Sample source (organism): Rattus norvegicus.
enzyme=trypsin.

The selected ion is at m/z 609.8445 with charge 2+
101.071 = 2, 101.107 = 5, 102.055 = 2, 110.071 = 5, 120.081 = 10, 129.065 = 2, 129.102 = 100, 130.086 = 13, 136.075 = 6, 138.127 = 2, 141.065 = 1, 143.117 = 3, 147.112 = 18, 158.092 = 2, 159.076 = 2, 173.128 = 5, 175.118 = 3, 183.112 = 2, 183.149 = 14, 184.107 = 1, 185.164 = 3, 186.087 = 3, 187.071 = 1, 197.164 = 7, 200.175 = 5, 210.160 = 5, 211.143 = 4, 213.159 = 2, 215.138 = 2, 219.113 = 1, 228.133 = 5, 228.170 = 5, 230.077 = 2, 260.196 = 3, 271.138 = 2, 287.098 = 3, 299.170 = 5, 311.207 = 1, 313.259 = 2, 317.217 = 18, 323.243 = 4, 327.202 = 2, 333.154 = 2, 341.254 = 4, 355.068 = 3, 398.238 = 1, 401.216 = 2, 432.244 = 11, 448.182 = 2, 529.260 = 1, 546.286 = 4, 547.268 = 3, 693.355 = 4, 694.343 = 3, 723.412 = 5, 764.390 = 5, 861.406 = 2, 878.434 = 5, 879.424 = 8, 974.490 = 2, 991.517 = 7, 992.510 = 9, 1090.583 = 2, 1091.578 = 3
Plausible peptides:
1. KVINAFNDGLK (very strong)
Molecular formula: C55H91N15O16
Theoretical neutral mass: 1217.6768 Da
Precursor mass error: -1.9 ppm
Explained intensity: 68%
Bond coverage: 10 of 10
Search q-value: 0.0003
Residues whose order the peaks leave open: none
Identified fragments: a1+ 101.107, Imm-F 120.081, y1-H2O+ 129.102, y1-NH3+ 130.086, y1+ 147.112, a2+ 200.175, b2-H2O+ 210.160, b2-NH3+ 211.143, b2+ 228.170, y2+ 260.196, internal NDG 287.098, internal INA 299.170, a3+ 313.259, y3+ 317.217, b3-H2O+ 323.243, internal VIN 327.202, internal NAF 333.154, b3+ 341.254, internal VINA 398.238, y4+ 432.244, internal AFND 448.182, y5-NH3+ 529.260, y5+ 546.286, y6+ 693.355, y7+ 764.390, y8-NH3+ 861.406, y8+ 878.434, y9-NH3+ 974.490, y9+ 991.517, y10+ 1090.583